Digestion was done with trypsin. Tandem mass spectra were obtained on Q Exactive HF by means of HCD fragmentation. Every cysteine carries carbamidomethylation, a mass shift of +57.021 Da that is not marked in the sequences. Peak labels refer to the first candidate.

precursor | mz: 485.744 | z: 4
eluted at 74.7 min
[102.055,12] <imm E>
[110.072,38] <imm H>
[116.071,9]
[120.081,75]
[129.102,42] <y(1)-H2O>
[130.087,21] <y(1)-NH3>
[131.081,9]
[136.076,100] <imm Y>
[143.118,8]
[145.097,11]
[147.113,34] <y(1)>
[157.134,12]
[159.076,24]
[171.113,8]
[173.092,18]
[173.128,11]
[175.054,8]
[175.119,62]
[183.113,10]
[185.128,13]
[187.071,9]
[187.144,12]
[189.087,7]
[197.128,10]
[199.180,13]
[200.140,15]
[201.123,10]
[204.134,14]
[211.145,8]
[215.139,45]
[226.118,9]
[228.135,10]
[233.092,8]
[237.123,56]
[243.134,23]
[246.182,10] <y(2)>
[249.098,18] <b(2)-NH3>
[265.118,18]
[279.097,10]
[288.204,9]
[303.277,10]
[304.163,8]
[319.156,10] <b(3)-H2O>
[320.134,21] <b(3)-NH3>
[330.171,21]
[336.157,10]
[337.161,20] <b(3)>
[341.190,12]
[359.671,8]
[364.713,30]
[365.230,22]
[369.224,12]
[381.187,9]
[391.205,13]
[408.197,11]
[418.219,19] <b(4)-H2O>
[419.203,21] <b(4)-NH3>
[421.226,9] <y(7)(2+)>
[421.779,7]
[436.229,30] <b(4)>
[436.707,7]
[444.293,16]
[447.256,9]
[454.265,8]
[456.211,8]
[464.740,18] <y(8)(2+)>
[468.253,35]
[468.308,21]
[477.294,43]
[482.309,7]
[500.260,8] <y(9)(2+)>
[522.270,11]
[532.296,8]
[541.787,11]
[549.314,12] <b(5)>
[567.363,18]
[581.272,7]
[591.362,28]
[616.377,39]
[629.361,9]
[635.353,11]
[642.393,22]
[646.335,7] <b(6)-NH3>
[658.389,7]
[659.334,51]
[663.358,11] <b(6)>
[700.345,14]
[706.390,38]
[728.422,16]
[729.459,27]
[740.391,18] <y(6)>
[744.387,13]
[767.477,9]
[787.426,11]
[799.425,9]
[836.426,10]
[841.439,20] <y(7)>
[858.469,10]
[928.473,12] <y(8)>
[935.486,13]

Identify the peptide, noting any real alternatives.
QHAVINYDASTDEHLVK
Confidence in the match: 0.99
Alternative assignments: n/a

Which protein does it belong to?
Centrosomal protein of 170 kDa (CEP170, Q5SW79), residues 42 to 58.

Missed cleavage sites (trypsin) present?
Missed sites: 0.